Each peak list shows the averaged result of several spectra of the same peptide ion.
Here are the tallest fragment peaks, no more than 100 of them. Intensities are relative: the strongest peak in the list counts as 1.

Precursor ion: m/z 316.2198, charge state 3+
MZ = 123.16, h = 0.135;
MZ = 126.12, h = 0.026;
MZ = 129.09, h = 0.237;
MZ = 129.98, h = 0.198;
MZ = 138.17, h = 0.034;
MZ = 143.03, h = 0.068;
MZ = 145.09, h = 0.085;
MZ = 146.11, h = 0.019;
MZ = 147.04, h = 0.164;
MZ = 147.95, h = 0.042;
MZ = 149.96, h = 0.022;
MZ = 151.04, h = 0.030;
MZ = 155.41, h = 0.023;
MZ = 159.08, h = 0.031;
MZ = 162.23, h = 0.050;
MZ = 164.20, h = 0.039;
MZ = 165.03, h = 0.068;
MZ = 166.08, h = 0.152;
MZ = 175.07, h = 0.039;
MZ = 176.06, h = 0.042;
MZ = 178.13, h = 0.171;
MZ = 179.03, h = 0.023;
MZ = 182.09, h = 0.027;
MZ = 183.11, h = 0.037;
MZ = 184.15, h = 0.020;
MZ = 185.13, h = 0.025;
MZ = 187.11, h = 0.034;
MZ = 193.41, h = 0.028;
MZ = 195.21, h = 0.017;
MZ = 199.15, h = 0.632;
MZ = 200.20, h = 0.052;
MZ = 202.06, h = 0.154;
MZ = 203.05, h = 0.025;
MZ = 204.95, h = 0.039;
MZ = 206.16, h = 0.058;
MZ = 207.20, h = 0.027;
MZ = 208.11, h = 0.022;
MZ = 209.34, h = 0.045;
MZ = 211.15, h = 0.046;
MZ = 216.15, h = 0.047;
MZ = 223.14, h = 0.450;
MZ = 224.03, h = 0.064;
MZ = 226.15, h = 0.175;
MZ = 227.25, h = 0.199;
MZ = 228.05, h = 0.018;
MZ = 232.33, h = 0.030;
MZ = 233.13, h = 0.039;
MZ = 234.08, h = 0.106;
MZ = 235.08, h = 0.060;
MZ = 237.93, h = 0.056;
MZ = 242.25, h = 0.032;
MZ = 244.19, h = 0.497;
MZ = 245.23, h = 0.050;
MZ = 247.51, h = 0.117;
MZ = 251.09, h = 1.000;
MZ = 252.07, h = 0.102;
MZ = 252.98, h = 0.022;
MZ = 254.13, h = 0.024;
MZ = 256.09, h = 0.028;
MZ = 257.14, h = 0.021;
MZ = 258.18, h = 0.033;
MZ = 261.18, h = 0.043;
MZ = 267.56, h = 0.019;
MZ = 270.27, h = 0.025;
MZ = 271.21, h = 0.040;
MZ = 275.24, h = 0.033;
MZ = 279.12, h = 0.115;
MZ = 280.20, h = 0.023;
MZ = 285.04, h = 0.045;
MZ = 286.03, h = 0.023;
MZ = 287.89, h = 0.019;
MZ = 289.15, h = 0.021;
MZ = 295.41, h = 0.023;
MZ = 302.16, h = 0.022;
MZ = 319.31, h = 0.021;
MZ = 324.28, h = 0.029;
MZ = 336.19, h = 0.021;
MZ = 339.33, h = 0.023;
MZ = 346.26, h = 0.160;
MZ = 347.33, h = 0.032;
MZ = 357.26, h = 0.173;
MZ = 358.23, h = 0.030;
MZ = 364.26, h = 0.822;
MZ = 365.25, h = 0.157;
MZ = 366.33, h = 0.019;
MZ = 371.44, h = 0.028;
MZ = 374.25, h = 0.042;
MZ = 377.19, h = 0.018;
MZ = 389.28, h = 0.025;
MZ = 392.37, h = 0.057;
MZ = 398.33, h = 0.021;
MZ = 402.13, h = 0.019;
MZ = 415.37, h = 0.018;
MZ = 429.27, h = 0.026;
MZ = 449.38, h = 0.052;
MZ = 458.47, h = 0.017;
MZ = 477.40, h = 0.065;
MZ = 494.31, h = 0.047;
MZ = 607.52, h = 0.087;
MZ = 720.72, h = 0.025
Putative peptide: LLIIHLPK
Confidence in the match: 0.99
Could also be: n/a
PTMs: none
Explained intensity: 27%
Backbone bonds with an ion: 5 of 7
Assigned peaks:
199.15	a2
244.19	y2
129.09	y1-H2O
227.25	b2 or b4++
226.15	y2-H2O
357.26	y3
147.04	y1
247.51	y4++
607.52	y5
494.31	y4
358.23	y3 isotope

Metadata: Source species: Zea mays. Peptide fragmentation: HCD. Low-resolution MS/MS; allow 0.5 m/z on fragment masses.